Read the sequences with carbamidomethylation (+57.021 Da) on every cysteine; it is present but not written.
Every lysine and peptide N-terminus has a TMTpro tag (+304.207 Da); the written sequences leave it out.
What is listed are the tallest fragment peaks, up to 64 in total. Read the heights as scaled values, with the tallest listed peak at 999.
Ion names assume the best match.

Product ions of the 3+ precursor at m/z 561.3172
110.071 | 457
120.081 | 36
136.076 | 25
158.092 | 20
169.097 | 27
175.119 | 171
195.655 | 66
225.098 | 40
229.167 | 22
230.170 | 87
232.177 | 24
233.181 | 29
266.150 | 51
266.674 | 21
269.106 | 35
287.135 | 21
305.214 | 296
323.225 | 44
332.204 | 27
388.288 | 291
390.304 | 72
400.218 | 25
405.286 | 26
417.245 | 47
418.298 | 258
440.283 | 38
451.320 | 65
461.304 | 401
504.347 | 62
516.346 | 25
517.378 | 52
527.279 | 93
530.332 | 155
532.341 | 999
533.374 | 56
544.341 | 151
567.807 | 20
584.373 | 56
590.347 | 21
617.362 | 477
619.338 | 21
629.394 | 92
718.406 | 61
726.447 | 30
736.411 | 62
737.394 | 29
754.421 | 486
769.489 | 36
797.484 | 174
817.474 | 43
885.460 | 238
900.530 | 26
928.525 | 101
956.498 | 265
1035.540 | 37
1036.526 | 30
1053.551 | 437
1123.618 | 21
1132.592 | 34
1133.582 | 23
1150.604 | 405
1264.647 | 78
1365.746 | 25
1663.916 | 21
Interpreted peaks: imm H = 110.07, y1-NH3 = 158.09, int PA = 169.10, y1 = 175.12, int HS = 225.10, int PPA = 266.15, int MH = 269.11, y2-NH3 = 287.14, whole tag = 305.21, a1 = 390.30, y3-NH3 = 400.22, y3 = 417.25, b1 = 418.30, a2 = 504.35, y9^2 = 527.28, y4 = 530.33, b2 = 532.34, b8-H2O^2 = 567.81, y5 = 617.36, b3 = 629.39, b4 = 726.45, y6-H2O = 736.41, y6-NH3 = 737.39, y6 = 754.42, a5 = 769.49, b5 = 797.48, y7 = 885.46, a6 = 900.53, b6 = 928.53, y8 = 956.50, y9-H2O = 1035.54, y9-NH3 = 1036.53, y9 = 1053.55, y10-H2O = 1132.59, y10-NH3 = 1133.58, y10 = 1150.60, y11 = 1264.65
Call: INPPAMHSILER 99%
Modified residues: only the fixed ones | Elemental formula: C68[13C]7H125N19[15N]2O20S | Calculated monoisotopic mass: 1680.9306 Da | Share of listed intensity explained: 77% | Precursor neutral mass: 1680.930 Da | Residues the ladder does not order: L10-E11

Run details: Derived from Rattus norvegicus. Experimental condition: material: hippocampus; time: young adult (8 weeks old at start); tmt mix: ethanol gavage and water gavage rats; fraction: 8. enzyme=trypsin. For these measurements the instrument was Q Exactive HF.